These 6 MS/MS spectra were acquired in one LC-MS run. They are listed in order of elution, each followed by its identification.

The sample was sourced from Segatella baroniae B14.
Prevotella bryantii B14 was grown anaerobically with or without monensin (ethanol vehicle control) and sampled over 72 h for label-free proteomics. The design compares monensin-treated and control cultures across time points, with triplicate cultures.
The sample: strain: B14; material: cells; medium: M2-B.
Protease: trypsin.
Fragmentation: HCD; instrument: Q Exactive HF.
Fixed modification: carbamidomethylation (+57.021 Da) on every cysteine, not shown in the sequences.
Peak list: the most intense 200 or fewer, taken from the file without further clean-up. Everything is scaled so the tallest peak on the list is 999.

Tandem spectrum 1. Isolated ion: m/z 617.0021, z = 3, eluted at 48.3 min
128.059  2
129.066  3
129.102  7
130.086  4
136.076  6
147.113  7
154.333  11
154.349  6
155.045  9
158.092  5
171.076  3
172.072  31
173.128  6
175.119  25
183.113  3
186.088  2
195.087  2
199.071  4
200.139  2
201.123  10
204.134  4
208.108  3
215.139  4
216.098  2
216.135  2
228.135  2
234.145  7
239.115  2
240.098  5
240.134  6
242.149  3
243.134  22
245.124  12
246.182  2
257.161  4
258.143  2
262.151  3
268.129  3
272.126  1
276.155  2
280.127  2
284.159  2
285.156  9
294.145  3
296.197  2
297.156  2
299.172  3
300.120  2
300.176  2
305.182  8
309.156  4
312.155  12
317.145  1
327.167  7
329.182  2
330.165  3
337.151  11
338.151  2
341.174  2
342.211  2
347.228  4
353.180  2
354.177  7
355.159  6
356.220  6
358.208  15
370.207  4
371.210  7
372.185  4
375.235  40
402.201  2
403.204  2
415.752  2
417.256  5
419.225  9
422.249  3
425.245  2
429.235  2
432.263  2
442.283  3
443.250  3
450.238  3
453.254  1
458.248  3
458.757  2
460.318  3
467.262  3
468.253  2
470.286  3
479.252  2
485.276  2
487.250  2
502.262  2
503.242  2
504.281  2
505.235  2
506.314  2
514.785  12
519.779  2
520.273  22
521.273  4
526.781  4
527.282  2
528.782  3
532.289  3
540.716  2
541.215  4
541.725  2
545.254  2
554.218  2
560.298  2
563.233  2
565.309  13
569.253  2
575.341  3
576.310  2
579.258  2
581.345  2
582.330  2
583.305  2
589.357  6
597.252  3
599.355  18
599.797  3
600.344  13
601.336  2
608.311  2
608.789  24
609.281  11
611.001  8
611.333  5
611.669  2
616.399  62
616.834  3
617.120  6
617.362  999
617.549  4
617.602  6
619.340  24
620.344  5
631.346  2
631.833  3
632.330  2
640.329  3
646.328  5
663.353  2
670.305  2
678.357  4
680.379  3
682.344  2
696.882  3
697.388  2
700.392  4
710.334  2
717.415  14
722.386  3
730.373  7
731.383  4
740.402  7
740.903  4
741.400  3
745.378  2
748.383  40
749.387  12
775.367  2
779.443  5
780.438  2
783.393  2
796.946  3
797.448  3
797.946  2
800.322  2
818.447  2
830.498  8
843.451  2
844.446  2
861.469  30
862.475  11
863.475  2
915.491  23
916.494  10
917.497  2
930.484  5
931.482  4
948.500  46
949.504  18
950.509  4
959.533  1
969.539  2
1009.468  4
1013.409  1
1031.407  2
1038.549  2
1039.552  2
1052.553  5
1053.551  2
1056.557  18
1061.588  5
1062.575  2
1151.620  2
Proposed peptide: QQLSIQVHPSDEIAKR, fairly high
Precursor mass error: -0.5 ppm
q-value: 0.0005
Neutral mass: 1847.984 Da
Peak annotations:
175.119 → y1
608.789 → b11-17^2
915.491 → y8
599.355 → y5-17
916.494 → y8 M+1
611.001 → precursor-18^3
740.402 → y13^2
158.092 → y1-17
1052.553 → y9
240.098 → b2-17
611.333 → precursor-18^3 M+1
779.443 → b7-18
740.903 → y13^2 M+1
370.207 → b3
526.781 → y9^2
680.379 → b6-18
458.248 → y8^2
631.833 → y11-17^2
797.448 → y14^2 M+1
796.946 → y14^2
696.882 → y12^2
640.329 → y11^2
741.400 → y13^2 M+2
611.669 → precursor-18^3 M+2
632.330 → y11-17^2 M+1
818.447 → y7
1053.551 → y9 M+1
353.180 → b3-17
631.346 → y11-18^2
527.282 → y9^2 M+1
917.497 → y8 M+2
697.388 → y12^2 M+1
239.115 → b2-18
342.211 → a3
458.757 → b8-18^2
1151.620 → y10
608.311 → b11-18^2
576.310 → y10^2
797.946 → y14^2 M+2
Likely also present: GNLSLEVTNTGK (2+, m/z 616.83): y1 147.113, b2 172.072, y2 204.134, b3 285.156, y3 305.182, b4 372.185, y4 419.225, b5 485.276, y5 520.273, y6 619.340, y7 748.383, y8 861.469, y9 948.500, y10 1061.588

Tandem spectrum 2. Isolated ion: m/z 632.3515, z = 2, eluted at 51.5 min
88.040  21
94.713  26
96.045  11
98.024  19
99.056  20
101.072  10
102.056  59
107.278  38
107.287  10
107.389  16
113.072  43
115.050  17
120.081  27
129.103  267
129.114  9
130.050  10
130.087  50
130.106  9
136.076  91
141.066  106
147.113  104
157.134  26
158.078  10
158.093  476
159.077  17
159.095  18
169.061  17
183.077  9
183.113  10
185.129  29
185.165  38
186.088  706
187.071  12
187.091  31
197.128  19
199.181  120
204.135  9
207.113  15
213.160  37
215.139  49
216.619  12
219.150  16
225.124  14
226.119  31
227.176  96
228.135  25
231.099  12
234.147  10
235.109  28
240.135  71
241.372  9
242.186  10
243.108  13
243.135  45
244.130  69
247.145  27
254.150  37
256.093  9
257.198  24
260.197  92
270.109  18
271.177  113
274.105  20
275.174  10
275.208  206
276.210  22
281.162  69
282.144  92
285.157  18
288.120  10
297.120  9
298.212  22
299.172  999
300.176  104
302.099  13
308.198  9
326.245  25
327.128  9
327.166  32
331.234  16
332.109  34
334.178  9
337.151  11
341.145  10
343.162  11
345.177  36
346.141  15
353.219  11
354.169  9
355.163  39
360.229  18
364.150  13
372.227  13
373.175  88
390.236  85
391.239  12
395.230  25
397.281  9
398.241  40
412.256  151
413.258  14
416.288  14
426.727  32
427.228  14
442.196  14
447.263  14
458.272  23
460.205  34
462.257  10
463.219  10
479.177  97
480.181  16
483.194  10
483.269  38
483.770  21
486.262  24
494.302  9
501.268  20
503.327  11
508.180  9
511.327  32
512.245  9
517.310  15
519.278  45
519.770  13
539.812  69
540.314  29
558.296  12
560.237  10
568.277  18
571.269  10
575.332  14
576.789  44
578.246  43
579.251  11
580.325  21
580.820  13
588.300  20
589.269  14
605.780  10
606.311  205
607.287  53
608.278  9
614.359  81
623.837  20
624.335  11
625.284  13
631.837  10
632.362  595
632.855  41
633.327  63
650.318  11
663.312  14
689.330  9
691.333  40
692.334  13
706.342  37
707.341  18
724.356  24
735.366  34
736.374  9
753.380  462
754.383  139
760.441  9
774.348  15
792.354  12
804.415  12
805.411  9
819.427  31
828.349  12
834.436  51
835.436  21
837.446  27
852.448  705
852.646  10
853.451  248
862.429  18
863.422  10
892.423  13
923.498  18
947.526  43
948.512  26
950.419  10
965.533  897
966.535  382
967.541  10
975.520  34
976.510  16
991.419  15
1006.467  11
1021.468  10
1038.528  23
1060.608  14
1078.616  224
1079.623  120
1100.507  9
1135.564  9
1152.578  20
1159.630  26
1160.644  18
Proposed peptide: NAIIVFSEDKK, high
Precursor mass error: +1.1 ppm
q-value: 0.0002
Neutral mass: 1262.688 Da
Peak annotations:
299.172 → b3
965.533 → y8
186.088 → b2
852.448 → y7
158.093 → a2
753.380 → y6
966.535 → y8 M+1
129.103 → y1-18
853.451 → y7 M+1
1078.616 → y9
275.208 → y2
606.311 → y5
412.256 → b4
754.383 → y6 M+1
1079.623 → y9 M+1
199.181 → int. II-28
271.177 → a3
300.176 → b3 M+1
147.113 → y1
479.177 → int. FSED
227.176 → int. II
282.144 → b3-17
373.175 → int. EDK
390.236 → y3
244.130 → int. DK
281.162 → b3-18
539.812 → y9^2
102.056 → imm E
834.436 → y7-18
130.087 → y1-17
519.278 → y4
947.526 → y8-18
355.163 → int. EDK-18
483.269 → y8^2
185.165 → int. IV-28
213.160 → int. IV
460.205 → int. SEDK
735.366 → y6-18
332.109 → int. SED
426.727 → y7^2
511.327 → b5
187.091 → b2 M+1
185.129 → int. AI
540.314 → y9^2 M+1
235.109 → int. FS
120.081 → imm F
247.145 → int. VF
948.512 → y8-17
157.134 → int. AI-28
395.230 → b4-17
326.245 → int. IIV
257.198 → y2-18
298.212 → int. AII
276.210 → y2 M+1
88.040 → imm D
835.436 → y7-18 M+1
483.770 → y8^2 M+1
588.300 → y5-18
501.268 → y4-18
623.837 → precursor-17^2
159.095 → a2 M+1
360.229 → int. IVF
169.061 → b2-17
219.150 → int. VF-28
480.181 → int. FSED M+1
207.113 → int. FS-28
346.141 → int. FSE-18
413.258 → b4 M+1
575.332 → y10^2
1060.608 → y9-18
427.228 → y7^2 M+1
447.263 → int. IVFS
372.227 → y3-18
364.150 → int. FSE
391.239 → y3 M+1
624.335 → precursor-17^2 M+1
967.541 → y8 M+2
463.219 → int. VFSE
334.178 → int. VFS
494.302 → b5-17
397.281 → int. AIIV
736.374 → y6-18 M+1
Likely also present: INDYDKWAIK (2+, m/z 633.33): b2 228.135, y2 260.197, y3 331.234, b3 343.162, y6 760.441, y7 923.498, b8 1006.467, y8 1038.528, y9 1152.578

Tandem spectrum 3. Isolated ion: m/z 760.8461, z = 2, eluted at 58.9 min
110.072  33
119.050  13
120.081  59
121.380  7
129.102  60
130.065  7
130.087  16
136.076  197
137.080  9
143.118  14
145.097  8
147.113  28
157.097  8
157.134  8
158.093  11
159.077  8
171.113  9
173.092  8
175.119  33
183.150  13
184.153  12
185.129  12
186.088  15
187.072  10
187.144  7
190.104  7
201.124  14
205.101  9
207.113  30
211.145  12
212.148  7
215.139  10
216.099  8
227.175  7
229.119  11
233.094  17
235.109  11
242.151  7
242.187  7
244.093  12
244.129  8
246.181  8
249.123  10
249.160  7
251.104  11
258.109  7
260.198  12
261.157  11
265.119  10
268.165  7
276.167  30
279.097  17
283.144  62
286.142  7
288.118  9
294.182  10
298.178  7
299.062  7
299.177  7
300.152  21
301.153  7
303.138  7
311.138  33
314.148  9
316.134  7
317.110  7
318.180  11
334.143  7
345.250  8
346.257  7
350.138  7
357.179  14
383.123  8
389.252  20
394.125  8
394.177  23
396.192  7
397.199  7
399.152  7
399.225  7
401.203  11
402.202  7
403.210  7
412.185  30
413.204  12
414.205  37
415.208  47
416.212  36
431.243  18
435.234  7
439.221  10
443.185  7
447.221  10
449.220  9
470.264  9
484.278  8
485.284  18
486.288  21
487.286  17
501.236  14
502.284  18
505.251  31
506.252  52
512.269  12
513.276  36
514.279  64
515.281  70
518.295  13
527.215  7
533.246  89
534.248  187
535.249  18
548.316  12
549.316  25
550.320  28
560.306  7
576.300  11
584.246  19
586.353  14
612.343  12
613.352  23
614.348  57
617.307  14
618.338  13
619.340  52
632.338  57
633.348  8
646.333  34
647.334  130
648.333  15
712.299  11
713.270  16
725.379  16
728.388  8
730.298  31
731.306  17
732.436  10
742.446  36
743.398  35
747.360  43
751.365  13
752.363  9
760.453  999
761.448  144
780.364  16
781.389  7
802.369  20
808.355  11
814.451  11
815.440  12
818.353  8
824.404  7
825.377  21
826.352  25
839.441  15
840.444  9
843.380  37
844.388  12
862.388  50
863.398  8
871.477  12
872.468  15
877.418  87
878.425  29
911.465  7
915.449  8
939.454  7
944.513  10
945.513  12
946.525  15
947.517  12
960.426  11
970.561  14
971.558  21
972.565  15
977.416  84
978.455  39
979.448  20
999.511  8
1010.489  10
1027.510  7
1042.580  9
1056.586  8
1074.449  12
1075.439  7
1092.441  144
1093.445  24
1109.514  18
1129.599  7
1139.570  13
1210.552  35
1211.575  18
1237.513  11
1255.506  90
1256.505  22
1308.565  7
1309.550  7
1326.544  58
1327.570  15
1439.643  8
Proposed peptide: FYTMTPYDAHFK, high
Precursor mass error: -1.9 ppm
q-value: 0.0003
Neutral mass: 1519.678 Da
Peak annotations:
136.076 → imm Y
877.418 → y7
283.144 → a2
129.102 → y1-18
120.081 → imm F
978.455 → y8
1210.552 → y10
311.138 → b2
110.072 → imm H
412.185 → b3
878.425 → y7 M+1
147.113 → y1
394.177 → b3-18
584.246 → int. PYDAH
502.284 → y4
431.243 → y3
1109.514 → y9
130.087 → y1-17
780.364 → y6
617.307 → y5
294.182 → y2
137.080 → imm Y M+1
316.134 → int. TMT-18
334.143 → int. TMT

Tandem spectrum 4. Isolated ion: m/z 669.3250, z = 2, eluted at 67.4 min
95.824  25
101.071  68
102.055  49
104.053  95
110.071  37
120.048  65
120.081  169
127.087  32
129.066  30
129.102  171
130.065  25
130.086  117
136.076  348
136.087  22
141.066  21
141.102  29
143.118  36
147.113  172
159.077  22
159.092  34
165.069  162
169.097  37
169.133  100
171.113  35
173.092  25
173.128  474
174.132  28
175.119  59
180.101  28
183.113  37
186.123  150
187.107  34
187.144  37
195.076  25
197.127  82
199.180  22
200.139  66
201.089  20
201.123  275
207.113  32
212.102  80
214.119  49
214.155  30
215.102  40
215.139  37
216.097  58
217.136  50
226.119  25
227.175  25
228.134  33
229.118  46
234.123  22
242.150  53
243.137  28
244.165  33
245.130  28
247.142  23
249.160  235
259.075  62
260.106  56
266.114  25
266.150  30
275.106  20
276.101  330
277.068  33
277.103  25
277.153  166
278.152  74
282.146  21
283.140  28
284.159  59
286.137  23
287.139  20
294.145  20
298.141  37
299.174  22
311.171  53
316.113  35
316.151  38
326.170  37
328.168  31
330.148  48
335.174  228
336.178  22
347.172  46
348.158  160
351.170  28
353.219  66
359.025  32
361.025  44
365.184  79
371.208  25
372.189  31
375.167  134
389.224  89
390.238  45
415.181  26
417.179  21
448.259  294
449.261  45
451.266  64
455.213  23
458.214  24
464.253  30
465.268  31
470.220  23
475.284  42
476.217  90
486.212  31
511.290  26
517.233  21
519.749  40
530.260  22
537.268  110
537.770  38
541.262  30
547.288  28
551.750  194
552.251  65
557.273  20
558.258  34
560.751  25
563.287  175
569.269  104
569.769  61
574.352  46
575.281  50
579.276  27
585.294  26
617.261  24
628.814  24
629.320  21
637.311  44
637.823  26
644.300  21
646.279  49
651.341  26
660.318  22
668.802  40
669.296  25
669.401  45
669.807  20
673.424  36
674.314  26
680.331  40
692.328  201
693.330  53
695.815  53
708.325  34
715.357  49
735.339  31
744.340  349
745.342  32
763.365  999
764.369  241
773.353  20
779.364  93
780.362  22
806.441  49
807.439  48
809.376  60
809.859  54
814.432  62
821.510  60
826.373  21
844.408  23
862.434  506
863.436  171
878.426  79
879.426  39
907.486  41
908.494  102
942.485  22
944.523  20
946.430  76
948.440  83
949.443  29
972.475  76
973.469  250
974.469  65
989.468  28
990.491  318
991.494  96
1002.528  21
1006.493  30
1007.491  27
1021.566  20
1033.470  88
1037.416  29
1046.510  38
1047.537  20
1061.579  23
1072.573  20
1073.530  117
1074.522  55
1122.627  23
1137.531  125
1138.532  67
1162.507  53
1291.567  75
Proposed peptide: SLM[Oxidation]QVAEDLGMK, high
Precursor mass error: -0.9 ppm
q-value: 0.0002
Neutral mass: 1336.635 Da
Peak annotations:
763.365 → y7
862.434 → y8
173.128 → a2
276.101 → int. M[Oxidation]Q
990.491 → y9
448.259 → y4
201.123 → b2
973.469 → y9-17
764.369 → y7 M+1
335.174 → y3
692.328 → y6
563.287 → y5
147.113 → y1
129.102 → y1-18
863.436 → y8 M+1
348.158 → b3
375.167 → int. M[Oxidation]QV
1137.531 → y10
130.086 → y1-17
1073.530 → y10-64
537.268 → y10-64^2
569.269 → y10^2
991.494 → y9 M+1
104.053 → imm M
476.217 → b4
972.475 → y9-18
278.152 → y2
101.071 → imm Q
1138.532 → y10 M+1
200.139 → int. QV-28
974.469 → y9-17 M+1
569.769 → y10^2 M+1
284.159 → b3-64
693.330 → y6 M+1
575.281 → b5
102.055 → imm E
330.148 → b3-18
229.118 → int. DL
449.261 → y4 M+1
537.770 → y10-64^2 M+1
183.113 → b2-18
143.118 → int. VA-28
316.113 → int. AED
171.113 → int. VA
558.258 → b5-17
228.134 → int. QV
547.288 → a5
174.132 → a2 M+1
415.181 → int. VAED
511.290 → b5-64
674.314 → y6-18
173.092 → int. AE-28
277.103 → int. M[Oxidation]Q M+1
560.751 → y10-17^2
286.137 → int. DLG
336.178 → y3 M+1
299.174 → int. QVA
660.318 → precursor-18^2
417.179 → int. DLGM
557.273 → b5-18
201.089 → int. AE

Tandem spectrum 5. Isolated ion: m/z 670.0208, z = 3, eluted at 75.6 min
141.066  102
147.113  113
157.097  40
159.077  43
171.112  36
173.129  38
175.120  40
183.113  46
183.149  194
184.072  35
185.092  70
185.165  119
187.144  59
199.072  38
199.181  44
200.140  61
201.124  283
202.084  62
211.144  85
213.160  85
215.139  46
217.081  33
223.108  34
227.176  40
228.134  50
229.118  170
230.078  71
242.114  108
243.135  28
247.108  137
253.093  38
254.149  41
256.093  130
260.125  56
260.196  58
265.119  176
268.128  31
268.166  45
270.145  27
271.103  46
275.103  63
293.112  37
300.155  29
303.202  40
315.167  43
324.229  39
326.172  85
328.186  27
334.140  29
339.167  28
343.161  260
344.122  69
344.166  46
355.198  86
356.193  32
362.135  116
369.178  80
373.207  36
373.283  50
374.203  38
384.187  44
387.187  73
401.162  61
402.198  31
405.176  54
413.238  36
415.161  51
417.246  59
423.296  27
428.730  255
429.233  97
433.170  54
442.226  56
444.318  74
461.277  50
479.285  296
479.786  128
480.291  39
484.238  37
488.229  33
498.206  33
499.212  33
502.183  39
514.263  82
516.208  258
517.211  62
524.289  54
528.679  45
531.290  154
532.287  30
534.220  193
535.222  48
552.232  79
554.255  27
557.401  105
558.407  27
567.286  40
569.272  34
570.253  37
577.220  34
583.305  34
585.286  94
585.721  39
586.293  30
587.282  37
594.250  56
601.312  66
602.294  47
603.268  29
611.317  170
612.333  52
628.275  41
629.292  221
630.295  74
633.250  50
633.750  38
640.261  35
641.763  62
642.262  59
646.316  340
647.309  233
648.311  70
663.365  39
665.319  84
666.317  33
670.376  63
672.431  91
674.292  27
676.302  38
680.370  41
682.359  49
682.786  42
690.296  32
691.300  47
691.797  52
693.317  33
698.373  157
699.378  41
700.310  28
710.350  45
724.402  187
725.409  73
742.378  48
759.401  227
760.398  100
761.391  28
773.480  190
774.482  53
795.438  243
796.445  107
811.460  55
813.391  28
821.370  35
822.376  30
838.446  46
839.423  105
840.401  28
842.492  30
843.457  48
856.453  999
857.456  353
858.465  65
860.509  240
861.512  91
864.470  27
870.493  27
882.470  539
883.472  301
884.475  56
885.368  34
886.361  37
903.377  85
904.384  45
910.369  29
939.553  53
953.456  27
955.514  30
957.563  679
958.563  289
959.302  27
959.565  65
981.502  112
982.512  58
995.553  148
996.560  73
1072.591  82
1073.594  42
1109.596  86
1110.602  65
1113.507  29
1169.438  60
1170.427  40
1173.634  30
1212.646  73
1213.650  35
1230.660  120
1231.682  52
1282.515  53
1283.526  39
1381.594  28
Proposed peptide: EYSATIIGTDPSTDLALIK, high
Precursor mass error: -0.3 ppm
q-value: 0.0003
Neutral mass: 2007.041 Da
Peak annotations:
957.563 → y9
479.285 → y9^2
958.563 → y9 M+1
860.509 → y8
647.309 → b6-18
534.220 → b5-18
773.480 → y7
265.119 → a2
479.786 → y9^2 M+1
1230.660 → y12
362.135 → b3-18
147.113 → y1
242.114 → int. SAT-18
557.401 → y5
585.286 → int. PSTDLA
861.512 → y8 M+1
672.431 → y6
665.319 → b6
1072.591 → y10
552.232 → b5
444.318 → y4
387.187 → int. IGTD
1212.646 → y12-18
648.311 → b6-18 M+1
959.565 → y9 M+2
275.103 → b2-18
187.144 → y3^2
260.196 → y2
260.125 → int. SAT
433.170 → b4-18
939.553 → y9-18
774.482 → y7 M+1
373.283 → y3
535.222 → b5-18 M+1
1073.594 → y10 M+1
663.365 → y13-18^2
480.291 → y9^2 M+2
293.112 → b2
373.207 → int. SATI
413.238 → int. DLAL
1213.650 → y12-18 M+1
666.317 → b6 M+1
842.492 → y8-18
1173.634 → y11
586.293 → int. PSTDLA M+1
300.155 → int. DLA
558.407 → y5 M+1

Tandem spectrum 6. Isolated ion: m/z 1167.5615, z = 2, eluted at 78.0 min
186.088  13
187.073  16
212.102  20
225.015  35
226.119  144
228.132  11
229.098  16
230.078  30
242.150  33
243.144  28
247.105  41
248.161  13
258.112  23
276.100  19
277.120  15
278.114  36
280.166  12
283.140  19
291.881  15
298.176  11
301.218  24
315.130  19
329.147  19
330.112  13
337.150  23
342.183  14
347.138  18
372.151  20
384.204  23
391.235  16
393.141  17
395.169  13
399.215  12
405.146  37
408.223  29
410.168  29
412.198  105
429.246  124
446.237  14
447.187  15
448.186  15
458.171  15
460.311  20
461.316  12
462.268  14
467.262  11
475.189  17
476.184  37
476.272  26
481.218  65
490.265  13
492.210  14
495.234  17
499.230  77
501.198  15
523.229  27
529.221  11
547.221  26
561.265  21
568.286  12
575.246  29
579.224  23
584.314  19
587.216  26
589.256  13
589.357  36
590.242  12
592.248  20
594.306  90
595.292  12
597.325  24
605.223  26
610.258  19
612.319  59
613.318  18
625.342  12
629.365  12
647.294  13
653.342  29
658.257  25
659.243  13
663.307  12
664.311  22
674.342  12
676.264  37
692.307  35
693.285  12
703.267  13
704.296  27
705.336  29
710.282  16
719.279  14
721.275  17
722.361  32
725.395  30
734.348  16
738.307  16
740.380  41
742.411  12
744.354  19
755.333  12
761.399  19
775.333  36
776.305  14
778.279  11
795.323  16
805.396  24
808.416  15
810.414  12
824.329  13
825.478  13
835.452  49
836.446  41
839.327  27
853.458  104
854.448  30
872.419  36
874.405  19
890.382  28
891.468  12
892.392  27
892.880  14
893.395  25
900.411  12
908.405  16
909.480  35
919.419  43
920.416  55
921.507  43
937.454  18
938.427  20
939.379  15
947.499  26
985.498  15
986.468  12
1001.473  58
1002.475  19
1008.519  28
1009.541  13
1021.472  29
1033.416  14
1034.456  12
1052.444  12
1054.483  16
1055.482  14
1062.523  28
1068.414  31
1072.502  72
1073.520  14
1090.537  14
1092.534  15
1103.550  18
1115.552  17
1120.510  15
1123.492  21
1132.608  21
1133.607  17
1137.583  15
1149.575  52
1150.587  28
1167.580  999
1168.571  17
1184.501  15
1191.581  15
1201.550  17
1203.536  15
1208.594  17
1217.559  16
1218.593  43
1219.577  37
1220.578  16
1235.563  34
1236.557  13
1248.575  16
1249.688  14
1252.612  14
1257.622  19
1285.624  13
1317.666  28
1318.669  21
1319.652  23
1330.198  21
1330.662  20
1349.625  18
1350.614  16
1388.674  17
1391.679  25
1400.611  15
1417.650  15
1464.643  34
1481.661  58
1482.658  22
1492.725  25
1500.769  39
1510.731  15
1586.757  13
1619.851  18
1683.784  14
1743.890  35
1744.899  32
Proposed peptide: IQPQWSLPTVVEAM[Oxidation]QEAYNN, fairly high
Precursor mass error: +3.7 ppm
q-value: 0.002
Neutral mass: 2333.108 Da
Peak annotations:
853.458 → b7
1481.661 → y13
835.452 → b7-18
740.380 → b6
247.105 → y2
1464.643 → y13-17
242.150 → b2
722.361 → b6-18
230.078 → y2-17
653.342 → b5
410.168 → y3
1482.658 → y13 M+1
1132.608 → b10-18
1133.607 → b10-18 M+1
721.275 → y6-17
393.141 → y3-17
738.307 → y6
1184.501 → y10
1249.688 → b11
467.262 → b4